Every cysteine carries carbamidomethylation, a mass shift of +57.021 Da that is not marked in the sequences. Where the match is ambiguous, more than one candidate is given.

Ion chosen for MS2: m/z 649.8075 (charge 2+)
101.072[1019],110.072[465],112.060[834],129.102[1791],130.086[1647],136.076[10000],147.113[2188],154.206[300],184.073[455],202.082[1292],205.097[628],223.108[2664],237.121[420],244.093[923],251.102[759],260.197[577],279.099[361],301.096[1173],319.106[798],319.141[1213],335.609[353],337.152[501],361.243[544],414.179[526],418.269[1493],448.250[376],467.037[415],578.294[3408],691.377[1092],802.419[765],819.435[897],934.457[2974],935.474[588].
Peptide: GGSYDQICGTIK
Chance of being right: 0.99
Next best: -
Elemental formula: C54H87N15O20S
Monoisotopic mass: 1297.5973 Da
Backbone bonds with an ion: 9 of 11
Neutral mass: 1297.600 Da
Labelled peaks: y1 (147.11), y2 (260.20), y3 (361.24), y4 (418.27), y5 (578.29), y6 (691.38), y7 (819.44), y8 (934.46), b3 (202.08), y1-H2O (129.10), y1-NH3 (130.09), y7-NH3 (802.42), b3-H2O (184.07), int. SY-CO (223.11), int. DQ (244.09), int. SY (251.10), int. YD (279.10), int. CGT-H2O (301.10), int. CGT (319.11), Imm-Q (101.07), Imm-Y (136.08)

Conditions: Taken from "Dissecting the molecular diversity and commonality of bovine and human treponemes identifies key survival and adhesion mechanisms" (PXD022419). Sample details: organism: Treponema pedis; material: cell pellet. The protein sample was treated with trypsin for digestion. Instrument | Q Exactive.